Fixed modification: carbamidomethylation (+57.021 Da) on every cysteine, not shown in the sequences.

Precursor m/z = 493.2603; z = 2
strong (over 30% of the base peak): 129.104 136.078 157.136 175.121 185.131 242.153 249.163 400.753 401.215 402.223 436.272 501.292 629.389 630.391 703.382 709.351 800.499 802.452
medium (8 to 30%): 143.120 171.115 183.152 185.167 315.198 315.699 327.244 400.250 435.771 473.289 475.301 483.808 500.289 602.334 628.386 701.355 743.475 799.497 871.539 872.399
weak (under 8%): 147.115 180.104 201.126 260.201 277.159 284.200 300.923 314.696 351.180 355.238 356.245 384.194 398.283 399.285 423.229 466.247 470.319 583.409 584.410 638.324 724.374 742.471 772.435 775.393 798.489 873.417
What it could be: {"LYASQFEK": "high"}
Mods: none
Precursor error: +14.6 ppm
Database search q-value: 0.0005
Measured neutral mass: 984.506 Da
Residues the ladder does not order: L1-Y2, S4-Q5, F6-E7
Identified fragments: 147.12: y1 | 423.23: y3 | 638.32: y5 | 709.35: y6 | 277.16: b2 | 129.10: y1-H2O | 249.16: a2 | 136.08: imm. Y
Probably mixed in: LAGIKVPER (2+), giving 175.12: y1 | 185.13: b2 | 242.15: b3 | 355.24: b4 | 500.29: y4 | 628.39: y5 | 798.49: y7

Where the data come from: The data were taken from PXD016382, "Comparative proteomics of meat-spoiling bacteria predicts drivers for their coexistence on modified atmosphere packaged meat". Experimental condition: material: bacterial cells; medium: meat simulation medium; time: exponential growth phase. The proteins underwent trypsin digestion. For these measurements the instrument was Q Exactive HF-X and fragmentation was done by HCD.